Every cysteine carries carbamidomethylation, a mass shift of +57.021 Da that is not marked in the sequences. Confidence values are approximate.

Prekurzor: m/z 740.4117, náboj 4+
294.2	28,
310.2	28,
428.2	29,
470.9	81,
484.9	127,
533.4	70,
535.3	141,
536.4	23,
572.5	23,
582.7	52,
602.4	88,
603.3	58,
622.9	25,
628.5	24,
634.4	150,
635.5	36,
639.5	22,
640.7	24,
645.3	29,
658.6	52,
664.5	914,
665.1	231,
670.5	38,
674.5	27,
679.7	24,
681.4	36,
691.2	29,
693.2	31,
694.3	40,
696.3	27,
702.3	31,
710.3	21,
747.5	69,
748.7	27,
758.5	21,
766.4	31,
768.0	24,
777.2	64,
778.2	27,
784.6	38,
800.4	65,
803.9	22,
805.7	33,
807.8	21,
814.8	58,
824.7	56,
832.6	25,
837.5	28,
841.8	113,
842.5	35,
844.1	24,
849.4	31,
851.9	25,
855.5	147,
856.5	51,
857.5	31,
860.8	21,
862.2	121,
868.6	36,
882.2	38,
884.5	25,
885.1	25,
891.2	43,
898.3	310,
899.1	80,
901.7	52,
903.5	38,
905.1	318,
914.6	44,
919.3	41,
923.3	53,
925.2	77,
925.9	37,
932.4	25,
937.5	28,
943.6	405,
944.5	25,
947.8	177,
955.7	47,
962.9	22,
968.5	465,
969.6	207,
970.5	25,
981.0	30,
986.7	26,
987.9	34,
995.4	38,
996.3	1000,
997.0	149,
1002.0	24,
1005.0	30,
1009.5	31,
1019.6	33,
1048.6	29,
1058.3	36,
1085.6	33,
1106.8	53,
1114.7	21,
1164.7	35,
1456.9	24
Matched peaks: y2 294.2; b8^2 484.9; y4 535.3; y4+i 536.4; y5 634.4; y5+i 635.5; b5 645.3; y17^3 664.5; y6 747.5; y14^2 841.8; b7 855.5; b7+i 856.5; y22^3 862.2; y15^2 898.3; y23^3 or b15-H2O^2 905.1; y24^3 943.6; y16^2 947.8; b8 968.5; b8+i 969.6; y17^2 996.3; b9-NH3 1048.6; b10 1164.7
Likeliest peptide: MDELRPLIPVLEEYKADAKLVLQFK
Confidence in the match: 99%
Modifications: none | Calculated monoisotopic mass: 2957.6300 Da | Mass error: -4.2 ppm | Stretches of unproven order: D2-E3, L4-R5, P6-L7, E12-K19, L22-Q23, F24-K25

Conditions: Organisms in this study: Mus musculus and Rattus norvegicus. The protease here was trypsin. Fragmented using CID. Fragment m/z values are accurate only to about 0.5.